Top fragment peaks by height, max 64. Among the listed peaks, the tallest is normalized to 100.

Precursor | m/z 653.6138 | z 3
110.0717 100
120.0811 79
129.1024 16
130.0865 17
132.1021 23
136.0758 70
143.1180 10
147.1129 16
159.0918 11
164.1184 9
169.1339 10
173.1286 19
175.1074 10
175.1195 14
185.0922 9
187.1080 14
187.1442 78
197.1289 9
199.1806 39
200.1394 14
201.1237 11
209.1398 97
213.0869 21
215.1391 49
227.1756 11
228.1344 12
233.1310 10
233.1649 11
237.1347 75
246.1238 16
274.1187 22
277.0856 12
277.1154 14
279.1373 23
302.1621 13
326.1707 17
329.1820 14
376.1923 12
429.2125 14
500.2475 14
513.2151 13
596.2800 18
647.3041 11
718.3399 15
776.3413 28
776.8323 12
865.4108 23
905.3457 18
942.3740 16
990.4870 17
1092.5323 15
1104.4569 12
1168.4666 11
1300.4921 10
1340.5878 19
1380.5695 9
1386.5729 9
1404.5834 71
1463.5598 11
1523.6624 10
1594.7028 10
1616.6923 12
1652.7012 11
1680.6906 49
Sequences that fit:
1. HVM[Oxidation]EYNDLRDDFEM[Oxidation]L [99%]
Elemental formula: C83H123N21O30S2; Precursor mass error: +0.5 ppm; Matched intensity: 52%; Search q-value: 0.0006; Neutral mass: 1957.820 Da; Order not fixed by the main ion series: H1-V2, M3-E4, Y5-D7, L8-D11, F12-E13
Fragment ions:
| m/z | ion |
|---|---|
| 110.0717 | Imm-H |
| 209.1398 | a2 |
| 120.0811 | Imm-F |
| 237.1347 | b2 |
| 1404.5834 | b11 |
| 136.0758 | Imm-Y |
| 215.1391 | y2-64 |
| 1680.6906 | b13 |
| 279.1373 | y2 |
| 132.1021 | y1 |
| 1340.5878 | b11-64 |
| 905.3457 | b7 |
| 990.4870 | y8-64 |
| 500.2475 | int DLRD |
| 513.2151 | b4 |
| 1616.6923 | b13-64 |
| 277.0856 | int M[Oxidation]E |
| 1652.7012 | a13 |
| 1386.5729 | b11-18 |

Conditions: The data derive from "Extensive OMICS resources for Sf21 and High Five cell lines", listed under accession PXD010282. Species in the dataset: Spodoptera frugiperda and Trichoplusia ni. The sample: strain: Sf21; material: cells; extract: tryptic peptides, high pH reversed-phase prefractionated; method: MaxQuant Andromeda peak list, HCD FTMS. Proteins were subjected to digestion with trypsin. Where isotope peaks gave a fragment's charge, it was converted to its singly charged m/z.